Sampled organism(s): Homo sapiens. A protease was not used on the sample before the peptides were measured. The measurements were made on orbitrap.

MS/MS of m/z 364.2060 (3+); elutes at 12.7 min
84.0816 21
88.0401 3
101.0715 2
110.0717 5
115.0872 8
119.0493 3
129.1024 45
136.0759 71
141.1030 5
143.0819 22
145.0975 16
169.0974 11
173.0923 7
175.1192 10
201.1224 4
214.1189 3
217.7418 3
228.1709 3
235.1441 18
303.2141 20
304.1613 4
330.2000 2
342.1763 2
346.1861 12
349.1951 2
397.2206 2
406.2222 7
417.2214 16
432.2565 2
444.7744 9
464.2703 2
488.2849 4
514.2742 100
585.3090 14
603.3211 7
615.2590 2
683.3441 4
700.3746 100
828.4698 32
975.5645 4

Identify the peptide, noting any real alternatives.
YVKPGNKER [0.99]

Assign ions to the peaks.
700.37: y6; 136.08: Imm-Y; 828.47: y7; 84.08: Imm-K-NH3; 235.14: a2; 585.31: y5-H2O; 175.12: y1; 406.22: y7-NH3++; 603.32: y5; 488.28: b4; 683.34: y6-NH3; 304.16: y2; 228.17: int. VK; 397.22: int. KPGN; 342.18: y6-NH3++; 432.26: y3; 464.27: y8++

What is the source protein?
Steroid receptor RNA activator 1 (SRA1, Q9HD15), residues 5 to 13.

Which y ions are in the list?
y1, y2, y3, y5, y6, y7 and y8.

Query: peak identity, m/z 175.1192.
m/z: 175.1192 | Ion: y1 | Description: the last residue (R), charge 1+

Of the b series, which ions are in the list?
b4.